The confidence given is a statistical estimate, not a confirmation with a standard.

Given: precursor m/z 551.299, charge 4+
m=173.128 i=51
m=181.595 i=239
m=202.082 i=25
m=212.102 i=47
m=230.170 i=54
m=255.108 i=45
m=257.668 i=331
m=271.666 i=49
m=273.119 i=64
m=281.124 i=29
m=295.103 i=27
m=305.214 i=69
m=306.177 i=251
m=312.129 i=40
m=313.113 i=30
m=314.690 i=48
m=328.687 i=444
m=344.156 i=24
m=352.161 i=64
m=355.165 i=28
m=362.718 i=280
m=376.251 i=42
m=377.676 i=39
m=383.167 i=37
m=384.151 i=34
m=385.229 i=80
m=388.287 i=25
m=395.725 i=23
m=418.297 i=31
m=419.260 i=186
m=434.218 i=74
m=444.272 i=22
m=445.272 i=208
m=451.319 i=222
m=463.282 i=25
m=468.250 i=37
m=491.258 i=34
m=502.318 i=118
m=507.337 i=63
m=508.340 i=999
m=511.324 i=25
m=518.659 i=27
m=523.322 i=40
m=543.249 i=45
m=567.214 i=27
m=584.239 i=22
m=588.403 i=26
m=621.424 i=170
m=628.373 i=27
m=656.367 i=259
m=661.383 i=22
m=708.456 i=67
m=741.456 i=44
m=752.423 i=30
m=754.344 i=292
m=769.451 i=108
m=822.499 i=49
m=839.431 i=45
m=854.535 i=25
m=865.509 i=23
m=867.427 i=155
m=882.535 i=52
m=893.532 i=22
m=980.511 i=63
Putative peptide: [+304.2071]-AS[+79.9663]PNLIGNTGANSLGK[+304.2071] (confidence 0.99)
Modifications: a TMTpro tag on the N-terminus, phosphorylation on S2 and a TMTpro tag on K16
Formula: C79[13C]14H159N22[15N]4O32P
Bond coverage: 11 of 15
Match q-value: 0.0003
Species: Mus musculus
Measured neutral mass: 2201.167 Da
Matched peaks: 202.082 -> internal NS, 212.102 -> internal PN, 255.108 -> internal GNT-H2O, 273.119 -> internal GNT, 305.214 -> whole tag, 344.156 -> internal NTGA, 376.251 -> b1, 445.272 -> b2-H3PO4, 451.319 -> y1, 508.340 -> y2, 543.249 -> b2, 621.424 -> y3, 656.367 -> b4-H3PO4, 708.456 -> y4, 754.344 -> b4, 769.451 -> b5-H3PO4, 822.499 -> y5, 839.431 -> a5, 867.427 -> b5, 882.535 -> b6-H3PO4, 893.532 -> y6, 980.511 -> b6

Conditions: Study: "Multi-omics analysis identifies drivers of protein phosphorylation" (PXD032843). The sample is from Mus musculus. Conditions of this sample: strain: Collaborative Cross strains (mixed in multiplex); material: heart; treatment: fasted 6 hours; extract: Fe-NTA phosphopeptide enrichment; multiplexed samples: male and female mice of 58 Collaborative Cross strains plus pooled reference. Digested with trypsin. How were the ions fragmented? By HCD.